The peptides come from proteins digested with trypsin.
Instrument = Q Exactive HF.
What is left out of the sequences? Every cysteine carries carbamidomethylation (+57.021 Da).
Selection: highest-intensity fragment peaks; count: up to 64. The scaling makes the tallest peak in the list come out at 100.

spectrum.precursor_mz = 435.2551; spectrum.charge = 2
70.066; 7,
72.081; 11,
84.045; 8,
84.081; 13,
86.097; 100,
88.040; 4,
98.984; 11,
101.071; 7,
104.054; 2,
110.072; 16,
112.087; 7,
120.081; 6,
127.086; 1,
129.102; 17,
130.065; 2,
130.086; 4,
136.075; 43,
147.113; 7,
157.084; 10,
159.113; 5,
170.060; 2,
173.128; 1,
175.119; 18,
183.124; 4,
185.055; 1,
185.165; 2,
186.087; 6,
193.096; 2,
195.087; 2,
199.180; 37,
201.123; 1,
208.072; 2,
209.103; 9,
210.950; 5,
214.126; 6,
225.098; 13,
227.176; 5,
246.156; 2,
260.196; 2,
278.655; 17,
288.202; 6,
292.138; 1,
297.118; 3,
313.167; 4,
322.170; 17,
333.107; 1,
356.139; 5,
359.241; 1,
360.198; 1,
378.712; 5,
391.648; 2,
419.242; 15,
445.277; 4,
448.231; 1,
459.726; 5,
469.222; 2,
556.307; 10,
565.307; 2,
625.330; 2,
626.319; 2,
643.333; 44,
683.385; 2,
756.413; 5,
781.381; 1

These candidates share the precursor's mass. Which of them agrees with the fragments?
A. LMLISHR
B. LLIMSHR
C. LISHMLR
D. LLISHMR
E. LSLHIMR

C; LISHMLR. b and y ions with a match: 3 for A, 6 for B, 9 for C, 6 for D and 7 for E.

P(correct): 0.99
Annotated peaks: 86.097 L/I immonium, 104.054 M immonium, 110.072 H immonium, 112.087 R-NH3 immonium, 173.128 int IS-CO, 175.119 y1+, 199.180 a2+, 201.123 int IS, 225.098 int SH, 227.176 b2+, 278.655 y4++, 288.202 y2+, 313.167 y5-H2O++, 322.170 y5++, 356.139 int SHM, 378.712 y6++, 419.242 y3+, 469.222 int ISHM, 643.333 y5+, 756.413 y6+